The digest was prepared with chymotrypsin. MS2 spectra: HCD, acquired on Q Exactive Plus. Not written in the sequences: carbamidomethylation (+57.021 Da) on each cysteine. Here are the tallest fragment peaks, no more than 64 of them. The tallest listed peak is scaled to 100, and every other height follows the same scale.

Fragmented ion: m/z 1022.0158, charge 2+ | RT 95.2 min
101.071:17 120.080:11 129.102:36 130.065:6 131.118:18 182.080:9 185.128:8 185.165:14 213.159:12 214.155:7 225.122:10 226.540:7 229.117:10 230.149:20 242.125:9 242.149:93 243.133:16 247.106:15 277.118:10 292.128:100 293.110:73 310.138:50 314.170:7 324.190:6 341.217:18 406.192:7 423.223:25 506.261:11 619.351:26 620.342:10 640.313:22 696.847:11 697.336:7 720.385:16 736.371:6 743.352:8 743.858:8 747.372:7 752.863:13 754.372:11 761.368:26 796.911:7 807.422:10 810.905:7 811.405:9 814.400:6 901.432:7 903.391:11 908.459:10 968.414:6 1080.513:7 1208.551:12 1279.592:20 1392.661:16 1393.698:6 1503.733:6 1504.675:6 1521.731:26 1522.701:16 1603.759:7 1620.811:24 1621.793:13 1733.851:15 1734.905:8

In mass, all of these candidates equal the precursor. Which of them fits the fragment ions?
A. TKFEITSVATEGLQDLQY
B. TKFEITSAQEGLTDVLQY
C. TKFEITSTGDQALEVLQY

C - TKFEITSTGDQALEVLQY. Matches among the b and y ions: 10 for A, 13 for B and 17 for C.

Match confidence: confident, 99%
Peak labels:
mz,ion
182.080,y1+
310.138,y2+
423.223,y3+
230.149,b2+
506.261,b4+
619.351,b5+
720.385,b6+
807.422,b7+
908.459,b8+
1080.513,b10+
1279.592,b12+
640.313,b12++
696.847,b13++
1521.731,b14+
761.368,b14++
1620.811,b15+
810.905,b15++
292.128,y2-H2O+
293.110,y2-NH3+
406.192,y3-NH3+
1503.733,b14-H2O+
752.863,b14-NH3++
1603.759,b15-NH3+
185.128,int. AL
185.165,int. VL-CO
213.159,int. VL
214.155,int. LQ-CO
225.122,int. EI-H2O
229.117,int. EV
242.149,int. LQ
243.133,int. EI
277.118,int. FE
314.170,int. ALE
341.217,int. VLQ
101.071,imm. Q
120.080,imm. F
811.405,b15++ isotope